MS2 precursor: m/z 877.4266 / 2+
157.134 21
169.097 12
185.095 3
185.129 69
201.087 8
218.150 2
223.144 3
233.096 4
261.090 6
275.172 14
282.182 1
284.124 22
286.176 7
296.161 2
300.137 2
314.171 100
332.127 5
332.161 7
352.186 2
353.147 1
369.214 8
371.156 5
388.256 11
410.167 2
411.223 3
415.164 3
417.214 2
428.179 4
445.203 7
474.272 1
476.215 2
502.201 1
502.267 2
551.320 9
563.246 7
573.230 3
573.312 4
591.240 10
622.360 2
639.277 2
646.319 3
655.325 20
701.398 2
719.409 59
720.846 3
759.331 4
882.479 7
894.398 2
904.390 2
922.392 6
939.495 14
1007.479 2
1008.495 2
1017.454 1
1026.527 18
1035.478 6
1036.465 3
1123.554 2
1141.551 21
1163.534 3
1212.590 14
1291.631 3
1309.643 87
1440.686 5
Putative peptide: LAEMP(ox)ADAGYPAYLGAK [0.95]; alternatively LAEMPADAGYP(ox)AYLGAK [0.05]
Localization is not certain.
Mods: oxidation on P5 | Elemental formula: C79H120N18O25S | Monoisotopic mass: 1752.8393 Da | Intensity explained: 75% | Bonds covered: 11 of 16
Ion assignments, taking the likeliest candidate: 314.171: b3; 1309.643: y13; 185.129: b2; 719.409: y7; 157.134: a2; 655.325: y13^2; 275.172: y3; 939.495: y9; 169.097: int(PA); 388.256: y4; 591.240: int(P(ox)ADAGY); 551.320: y5; 201.087: int(AE); 332.161: int(YPA); 286.176: a3; 882.479: y8; 261.090: int(EM); 332.127: int(AEM); 371.156: int(P(ox)ADA); 1440.686: y14; 233.096: int(EM-CO); 428.179: int(P(ox)ADAG); 720.846: y14^2; 1291.631: y13-H2O; 646.319: y13-H2O^2; 218.150: y2; 502.267: int(PAYLG); 622.360: y6; 296.161: b3-H2O

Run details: Digestion was done with trypsin. MS/MS acquired on Q Exactive.